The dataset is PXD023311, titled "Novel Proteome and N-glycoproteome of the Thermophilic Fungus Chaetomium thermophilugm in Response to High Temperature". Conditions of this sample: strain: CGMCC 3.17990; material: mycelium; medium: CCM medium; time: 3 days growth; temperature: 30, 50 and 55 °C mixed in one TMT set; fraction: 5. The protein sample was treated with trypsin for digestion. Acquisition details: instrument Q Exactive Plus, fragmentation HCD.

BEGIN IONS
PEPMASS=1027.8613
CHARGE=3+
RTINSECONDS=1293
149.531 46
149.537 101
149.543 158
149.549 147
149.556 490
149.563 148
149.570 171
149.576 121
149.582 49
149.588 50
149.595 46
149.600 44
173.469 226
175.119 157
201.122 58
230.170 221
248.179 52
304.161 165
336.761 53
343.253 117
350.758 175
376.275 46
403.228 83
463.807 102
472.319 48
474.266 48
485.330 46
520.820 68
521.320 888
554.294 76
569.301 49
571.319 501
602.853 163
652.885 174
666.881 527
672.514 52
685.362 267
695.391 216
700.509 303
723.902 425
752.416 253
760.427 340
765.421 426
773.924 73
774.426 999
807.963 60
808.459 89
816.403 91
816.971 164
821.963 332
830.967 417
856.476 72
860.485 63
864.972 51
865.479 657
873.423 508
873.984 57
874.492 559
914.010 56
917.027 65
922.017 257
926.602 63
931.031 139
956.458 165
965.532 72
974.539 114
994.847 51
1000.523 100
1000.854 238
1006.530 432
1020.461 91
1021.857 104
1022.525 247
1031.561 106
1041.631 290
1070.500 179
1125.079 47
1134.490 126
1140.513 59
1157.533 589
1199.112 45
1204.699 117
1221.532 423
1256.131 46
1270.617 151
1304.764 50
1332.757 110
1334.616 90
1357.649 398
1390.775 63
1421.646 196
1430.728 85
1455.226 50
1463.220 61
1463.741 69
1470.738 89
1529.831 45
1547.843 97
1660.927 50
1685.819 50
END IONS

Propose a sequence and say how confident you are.
[TMT6plex]-LK[TMT6plex]PEDYQGGTISISNM[Oxidation]GMNPAVER, 98%

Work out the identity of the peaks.
ion	m/z
b10++	774.43
b5++	521.32
b12-H2O++	865.48
y11-CH4SO+	1157.53
b7++	666.88
y8+	873.42
y5+	571.32
parent-CH4SO+++	1006.53
b10-H2O++	765.42
b9++	723.90
y11+	1221.53
b11++	830.97
y13-CH4SO+	1357.65
b11-H2O++	821.96
b2+	700.51
b5+	1041.63
y6+	685.36
b13-H2O++	922.02
intact tag	230.17
b8++	695.39
y13+	1421.65
y10-CH4SO+	1070.50
b2++	350.76
y9-CH4SO+	956.46
y2+	304.16
b6++	602.85
y1+	175.12
y12-CH4SO+	1270.62
b13++	931.03
b6+	1204.70
b1+	343.25
b14++	974.54
b7+	1332.76
b15++	1031.56
parent-H2O+++	1021.86
b4++	463.81
b10+	1547.84
y9+	1020.46
y7+	816.40
y12+	1334.62
y14-CH4SO+	1470.74
y3+	403.23
y5-NH3+	554.29
b14-H2O++	965.53
b4+	926.60
internal-IS	201.12
a2+	672.51
b11+	1660.93
y17-CH4SO+	1685.82
a7+	1304.76
y4+	474.27
b17-NH3++	1125.08
b19++	1256.13
b18++	1199.11
b10-H2O+	1529.83

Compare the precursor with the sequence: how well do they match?
The mass error is -1.8 ppm, as the calculated m/z is 1027.8632.

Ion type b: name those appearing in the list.
b1, b2, b4, b5, b6, b7, b8, b9, b10, b11, b13, b14, b15, b18 and b19.

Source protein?
Dihydrolipoyllysine-residue acetyltransferase component of pyruvate dehydrogenase complex, mitochondrial (CTHT_0032020, G0S4X6, Chaetomium thermophilum), residues 361 to 384.